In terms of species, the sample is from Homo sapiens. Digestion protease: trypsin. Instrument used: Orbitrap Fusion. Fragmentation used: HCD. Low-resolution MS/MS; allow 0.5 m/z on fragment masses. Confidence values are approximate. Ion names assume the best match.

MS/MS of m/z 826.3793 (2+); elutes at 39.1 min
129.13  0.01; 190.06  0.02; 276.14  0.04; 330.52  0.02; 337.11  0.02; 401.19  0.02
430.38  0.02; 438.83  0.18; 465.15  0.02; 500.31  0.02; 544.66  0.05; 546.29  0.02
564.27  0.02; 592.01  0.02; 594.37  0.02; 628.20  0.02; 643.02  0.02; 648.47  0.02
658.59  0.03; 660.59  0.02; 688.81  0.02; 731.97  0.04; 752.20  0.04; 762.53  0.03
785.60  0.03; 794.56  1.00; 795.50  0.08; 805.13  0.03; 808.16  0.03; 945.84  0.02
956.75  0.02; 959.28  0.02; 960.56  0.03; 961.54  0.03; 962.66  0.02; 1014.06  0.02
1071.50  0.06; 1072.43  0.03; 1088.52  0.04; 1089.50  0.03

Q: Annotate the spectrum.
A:
* 438.83 = y9++
* 731.97 = y14++
* 190.06 = b1 +[Acetyl]-M[Oxidation]
* 337.11 = b2 +F
* 465.15 = b3 +Q
* 564.27 = b4 +V
* 1071.50 = y11-NH3
* 1072.43 = y11-NH3 isotope

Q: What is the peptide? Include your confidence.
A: [Acetyl]-M[Oxidation]FQVPDSEGGRAGSR, near certain, 99%

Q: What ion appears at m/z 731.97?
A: The ion y14++ accounts for m/z 731.97: the last 14 residues (FQVPDSEGGRAGSR), charge 2+.

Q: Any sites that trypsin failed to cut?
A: 1 (after R11).

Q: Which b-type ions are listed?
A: b1, b2, b3 and b4.

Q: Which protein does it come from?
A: Jupiter microtubule associated homolog 2 (JPT2, Q9H910), residues 1 to 15.